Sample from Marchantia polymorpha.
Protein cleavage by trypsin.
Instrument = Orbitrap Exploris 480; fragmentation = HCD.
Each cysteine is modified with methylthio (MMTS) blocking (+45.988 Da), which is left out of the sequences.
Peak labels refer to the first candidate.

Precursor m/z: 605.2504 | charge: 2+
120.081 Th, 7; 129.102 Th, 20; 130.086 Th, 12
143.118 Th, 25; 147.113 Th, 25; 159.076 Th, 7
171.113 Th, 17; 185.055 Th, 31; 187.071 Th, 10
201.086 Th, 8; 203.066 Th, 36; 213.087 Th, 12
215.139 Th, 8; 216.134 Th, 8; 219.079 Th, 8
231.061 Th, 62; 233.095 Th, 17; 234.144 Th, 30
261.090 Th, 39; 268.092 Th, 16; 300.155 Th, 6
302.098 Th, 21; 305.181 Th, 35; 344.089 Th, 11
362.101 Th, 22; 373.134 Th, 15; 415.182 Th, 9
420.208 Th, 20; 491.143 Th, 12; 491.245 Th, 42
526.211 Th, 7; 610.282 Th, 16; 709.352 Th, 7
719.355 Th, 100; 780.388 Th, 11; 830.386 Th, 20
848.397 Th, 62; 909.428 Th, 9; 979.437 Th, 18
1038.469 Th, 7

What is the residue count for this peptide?
It has 11 residues.

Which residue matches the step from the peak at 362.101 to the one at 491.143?
The observed gap, 129.042, agrees with the residue mass of glutamate (E), 129.043.

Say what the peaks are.
| m/z | ion |
|---|---|
| 147.11 | y1 +K |
| 234.14 | y2 +S |
| 305.18 | y3 +A |
| 420.21 | y4 +D |
| 491.25 | y5 +A |
| 719.36 | y7 +ID |
| 848.40 | y8 +E |
| 979.44 | y9 +M |
| 231.06 | b2 +DD |
| 362.10 | b3 +M |
| 491.14 | b4 +E |
| 129.10 | y1-H2O |
| 130.09 | y1-NH3 |
| 216.13 | y2-H2O |
| 830.39 | y8-H2O |
| 344.09 | b3-H2O |
| 203.07 | a2 |
| 159.08 | int(AS) |
| 187.07 | int(DA) |
| 233.10 | int(ME-CO) |
| 261.09 | int(ME) |
| 300.16 | int(IDA) |
| 302.10 | int(DAD) |
| 373.13 | int(DADA) |
| 415.18 | int(IDAD) |

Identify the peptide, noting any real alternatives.
DDMEIDADASK (0.99)

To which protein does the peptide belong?
DEK-C domain-containing protein (AXG93_2958s1190, A0A176VFR9), residues 127 to 137.

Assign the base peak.
The m/z 719.355 peak is y7, meaning the last 7 residues (IDADASK), charge 1+.

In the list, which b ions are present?
b2, b3 and b4.

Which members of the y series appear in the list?
y1, y2, y3, y4, y5, y7, y8 and y9.